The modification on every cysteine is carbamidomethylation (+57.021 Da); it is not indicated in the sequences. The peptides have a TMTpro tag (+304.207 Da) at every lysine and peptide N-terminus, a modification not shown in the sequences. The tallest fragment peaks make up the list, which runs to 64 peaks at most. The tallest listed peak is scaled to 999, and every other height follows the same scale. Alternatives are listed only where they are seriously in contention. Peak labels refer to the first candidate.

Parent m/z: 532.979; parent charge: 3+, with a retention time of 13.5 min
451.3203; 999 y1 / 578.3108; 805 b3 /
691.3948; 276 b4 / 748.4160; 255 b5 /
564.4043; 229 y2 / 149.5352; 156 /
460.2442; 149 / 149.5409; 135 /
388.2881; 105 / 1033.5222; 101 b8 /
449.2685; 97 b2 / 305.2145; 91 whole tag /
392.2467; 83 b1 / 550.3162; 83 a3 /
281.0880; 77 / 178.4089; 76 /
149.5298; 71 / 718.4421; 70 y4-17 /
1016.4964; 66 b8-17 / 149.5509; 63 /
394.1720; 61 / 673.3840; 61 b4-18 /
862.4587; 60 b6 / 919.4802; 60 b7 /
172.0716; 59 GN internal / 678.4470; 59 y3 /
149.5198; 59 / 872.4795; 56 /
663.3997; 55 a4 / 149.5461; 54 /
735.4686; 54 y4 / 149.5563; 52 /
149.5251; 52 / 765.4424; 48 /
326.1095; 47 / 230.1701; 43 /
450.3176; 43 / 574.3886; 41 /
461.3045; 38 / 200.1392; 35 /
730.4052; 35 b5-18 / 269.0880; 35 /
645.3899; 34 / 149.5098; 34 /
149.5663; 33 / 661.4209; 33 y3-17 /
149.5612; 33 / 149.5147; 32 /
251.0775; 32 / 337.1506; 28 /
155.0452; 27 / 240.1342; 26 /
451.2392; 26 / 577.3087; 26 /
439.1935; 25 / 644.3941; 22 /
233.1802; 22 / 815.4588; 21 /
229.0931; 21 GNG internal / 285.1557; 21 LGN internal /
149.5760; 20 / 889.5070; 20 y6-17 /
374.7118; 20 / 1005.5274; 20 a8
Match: SGELGNGNIK [0.99]
Mods: only the fixed ones
Formula: C56[13C]14H119N15[15N]4O22
Calculated mass: 1595.9128 Da
Share of listed intensity explained: 65%
Backbone bonds with an ion: 9 of 9
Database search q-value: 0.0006
Measured neutral mass: 1595.915 Da
Peptide ends: one end was not made by the enzyme
Order taken from the database: none

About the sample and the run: Organism(s): Homo sapiens. The peptides come from proteins digested with trypsin. Instrument: Orbitrap Fusion Lumos (fragmentation by HCD).